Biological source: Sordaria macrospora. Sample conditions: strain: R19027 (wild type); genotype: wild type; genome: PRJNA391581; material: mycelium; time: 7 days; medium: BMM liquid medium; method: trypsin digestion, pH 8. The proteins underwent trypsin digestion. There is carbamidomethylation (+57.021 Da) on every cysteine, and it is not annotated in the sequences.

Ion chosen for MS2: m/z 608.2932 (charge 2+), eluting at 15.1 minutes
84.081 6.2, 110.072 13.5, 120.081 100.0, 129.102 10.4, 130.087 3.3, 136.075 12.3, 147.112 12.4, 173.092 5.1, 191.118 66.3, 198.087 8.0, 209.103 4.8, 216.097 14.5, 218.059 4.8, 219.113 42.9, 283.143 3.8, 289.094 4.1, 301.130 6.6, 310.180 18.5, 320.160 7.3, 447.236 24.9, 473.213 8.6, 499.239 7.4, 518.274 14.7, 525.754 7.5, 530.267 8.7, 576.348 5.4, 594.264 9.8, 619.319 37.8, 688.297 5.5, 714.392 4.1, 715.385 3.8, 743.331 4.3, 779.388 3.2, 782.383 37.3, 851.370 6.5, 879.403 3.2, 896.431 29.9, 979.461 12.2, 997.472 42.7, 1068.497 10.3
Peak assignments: 147.112 -> y1, 310.180 -> y2, 447.236 -> y3, 518.274 -> y4, 619.319 -> y5, 782.383 -> y6, 896.431 -> y7, 997.472 -> y8, 499.239 -> y8^2, 1068.497 -> y9, 219.113 -> b2, 320.160 -> b3, 129.102 -> y1-H2O, 130.087 -> y1-NH3, 879.403 -> y7-NH3, 979.461 -> y8-H2O, 525.754 -> y9-H2O^2, 191.118 -> a2, 173.092 -> internal-AT, 198.087 -> internal-TN-H2O, 209.103 -> internal-AH, 216.097 -> internal-TN, 301.130 -> internal-HY, 473.213 -> internal-YTAH, 84.081 -> immonium K-NH3, 110.072 -> immonium H, 120.081 -> immonium F, 136.075 -> immonium Y
Top candidate: FATNYTAHYK
Probability: 0.99
Close rivals: none
Modified residues: none; Monoisotopic mass: 1214.5720 Da; Error: -0.1 ppm; Bond coverage: 9 of 9; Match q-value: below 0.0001; Protein match: Adenosine deaminase domain-containing protein (SMACR_07113, A0A8S8ZWW9); Organism: Sordaria macrospora; Observed mass: 1214.572 Da; Residues the ladder does not order: none